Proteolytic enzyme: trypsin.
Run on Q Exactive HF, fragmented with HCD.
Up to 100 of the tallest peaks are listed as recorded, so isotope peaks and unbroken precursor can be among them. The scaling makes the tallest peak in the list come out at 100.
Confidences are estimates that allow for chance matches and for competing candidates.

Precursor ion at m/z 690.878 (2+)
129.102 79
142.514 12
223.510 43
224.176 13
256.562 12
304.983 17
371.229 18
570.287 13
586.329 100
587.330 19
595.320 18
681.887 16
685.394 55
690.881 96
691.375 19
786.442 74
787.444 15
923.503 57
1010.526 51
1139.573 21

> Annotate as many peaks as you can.
  586.33 y(5)
  685.39 y(6)
  786.44 y(7)
  923.50 y(8)
  1010.53 y(9)
  1139.57 y(10)
  570.29 y(10)++
  371.23 b(3)
  595.32 b(5)
  224.18 b(2)-H2O
  681.89 precursor-H2O++
  690.88 precursor++
  587.33 y(5) iso1
  787.44 y(7) iso1

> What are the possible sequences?
KLESHTVPVQSR (99%)

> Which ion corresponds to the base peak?
For m/z 586.329, the assignment is y(5): the last 5 residues (PVQSR), charge 1+.